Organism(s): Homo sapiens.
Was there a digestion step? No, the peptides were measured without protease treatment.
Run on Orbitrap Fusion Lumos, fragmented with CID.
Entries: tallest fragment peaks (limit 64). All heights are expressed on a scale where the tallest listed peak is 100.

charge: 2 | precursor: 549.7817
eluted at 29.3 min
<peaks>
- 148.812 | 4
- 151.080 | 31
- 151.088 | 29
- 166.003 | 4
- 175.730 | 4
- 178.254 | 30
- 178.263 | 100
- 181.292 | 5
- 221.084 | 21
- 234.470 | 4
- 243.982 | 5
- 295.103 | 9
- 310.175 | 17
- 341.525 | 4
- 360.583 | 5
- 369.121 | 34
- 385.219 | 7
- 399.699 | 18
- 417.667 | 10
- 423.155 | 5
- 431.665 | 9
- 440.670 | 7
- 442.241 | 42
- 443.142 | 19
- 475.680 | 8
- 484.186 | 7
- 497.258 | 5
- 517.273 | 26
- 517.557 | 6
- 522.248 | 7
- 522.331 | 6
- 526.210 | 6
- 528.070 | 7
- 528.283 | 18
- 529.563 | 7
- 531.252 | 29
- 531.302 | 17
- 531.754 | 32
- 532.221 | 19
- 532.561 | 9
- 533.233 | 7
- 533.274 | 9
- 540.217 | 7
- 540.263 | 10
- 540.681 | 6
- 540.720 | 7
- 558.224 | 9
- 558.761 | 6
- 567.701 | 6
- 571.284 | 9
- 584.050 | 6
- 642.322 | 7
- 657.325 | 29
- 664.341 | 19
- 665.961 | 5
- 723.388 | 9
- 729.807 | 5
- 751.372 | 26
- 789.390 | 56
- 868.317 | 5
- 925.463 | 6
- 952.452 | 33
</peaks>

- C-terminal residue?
  Lysine, written K.

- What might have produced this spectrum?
  RVADEAFYK [almost certain, 99%]

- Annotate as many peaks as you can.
  * 310.175 = y2
* 442.241 = b4
* 528.283 = y4
* 571.284 = b5
* 642.322 = b6
* 657.325 = y5
* 789.390 = b7
* 952.452 = b8

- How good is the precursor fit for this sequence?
  Computed m/z 549.7826, giving -1.6 ppm error.

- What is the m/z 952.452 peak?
  The peak at m/z 952.452 is the ion b8, which here means the first 8 residues (RVADEAFY), charge 1+.